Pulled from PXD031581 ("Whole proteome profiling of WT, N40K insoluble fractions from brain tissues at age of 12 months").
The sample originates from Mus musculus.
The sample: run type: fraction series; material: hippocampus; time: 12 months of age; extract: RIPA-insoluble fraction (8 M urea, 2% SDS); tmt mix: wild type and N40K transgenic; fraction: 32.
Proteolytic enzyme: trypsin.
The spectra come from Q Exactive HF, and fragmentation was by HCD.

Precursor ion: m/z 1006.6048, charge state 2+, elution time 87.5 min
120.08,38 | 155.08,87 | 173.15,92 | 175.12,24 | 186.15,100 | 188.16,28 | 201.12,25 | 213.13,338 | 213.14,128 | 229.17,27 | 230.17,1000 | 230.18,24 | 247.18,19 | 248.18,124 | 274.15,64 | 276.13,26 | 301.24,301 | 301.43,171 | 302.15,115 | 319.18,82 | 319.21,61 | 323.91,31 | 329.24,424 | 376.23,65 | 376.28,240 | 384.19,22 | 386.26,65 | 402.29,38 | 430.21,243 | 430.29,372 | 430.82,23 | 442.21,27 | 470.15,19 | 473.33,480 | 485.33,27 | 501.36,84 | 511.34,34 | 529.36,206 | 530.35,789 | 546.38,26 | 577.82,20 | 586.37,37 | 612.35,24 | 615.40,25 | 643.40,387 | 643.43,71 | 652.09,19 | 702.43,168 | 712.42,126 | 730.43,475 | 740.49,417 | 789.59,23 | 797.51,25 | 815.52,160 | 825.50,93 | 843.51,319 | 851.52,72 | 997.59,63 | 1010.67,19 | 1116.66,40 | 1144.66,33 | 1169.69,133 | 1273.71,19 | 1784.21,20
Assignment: (tmt)-VTVNSLPGFQPIGPK(tmt)
Chance of being right: 0.99
Next best: none close
Chemical formula: C88[13C]8H156N20[15N]2O24
Monoisotopic mass: 2011.1872 Da
Precursor mass error: +3.9 ppm
Backbone bonds with an ion: 13 of 14
Protein match: Purkinje cell protein 2 (Pcp2, P12660)
Position in protein: 67-81
Protein's organism: Mus musculus
Observed mass: 2011.195 Da
Order not shown by the fragments: P7-G8
Ions assigned: 120.08 = F immonium, 155.08 = int. PG, 201.12 = int. TV, 230.17 = whole tag, 276.13 = int. FQ, 301.24 = a(1), 302.15 = int. PGF, 329.24 = b(1), 376.28 = y(1), 402.29 = a(2), 430.21 = int. PGFQ, 430.29 = b(2), 473.33 = y(2), 501.36 = a(3), 511.34 = b(3)-H2O, 529.36 = b(3), 530.35 = y(3), 615.40 = a(4), 643.40 = b(4), 643.43 = y(4), 702.43 = a(5), 712.42 = b(5)-H2O, 730.43 = b(5), 740.49 = y(5), 815.52 = a(6), 825.50 = b(6)-H2O, 843.51 = b(6), 851.52 = y(6)-NH3, 997.59 = b(8), 1116.66 = a(9), 1144.66 = b(9), 1169.69 = y(9)